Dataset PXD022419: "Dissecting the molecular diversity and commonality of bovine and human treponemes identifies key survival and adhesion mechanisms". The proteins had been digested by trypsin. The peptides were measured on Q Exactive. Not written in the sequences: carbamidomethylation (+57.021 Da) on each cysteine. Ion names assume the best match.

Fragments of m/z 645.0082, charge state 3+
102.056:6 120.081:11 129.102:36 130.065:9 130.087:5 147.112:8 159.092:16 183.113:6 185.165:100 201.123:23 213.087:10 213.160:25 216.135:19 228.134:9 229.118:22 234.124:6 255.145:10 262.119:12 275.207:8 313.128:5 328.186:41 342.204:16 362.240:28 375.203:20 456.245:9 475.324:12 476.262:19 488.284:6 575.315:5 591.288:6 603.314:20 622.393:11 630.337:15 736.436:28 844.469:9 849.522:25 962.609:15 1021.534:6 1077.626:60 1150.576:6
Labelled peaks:
y4 476.262
y5 +D 591.288
b2 +LS 201.123
y2-NH3 255.145
b2-H2O 183.113
immonium E 102.056
immonium F 120.081
Best candidate: LSEPDIKEGFILDGFPR
How sure: 90%
Could also be: n/a
Backbone bonds with an ion: 3 of 16; Precursor neutral mass: 1932.003 Da; Order not fixed by the main ion series: L1-S2, E3-L12, G14-R17
Another precursor seems to contribute: VIDLLNFISKK/2 at m/z 645.40, with y1 147.112, b2 213.160, y2 275.207, b3 328.186, y3 362.240, y4 475.324, y5 622.393, y6 736.436, y7 849.522, y8 962.609, y9 1077.626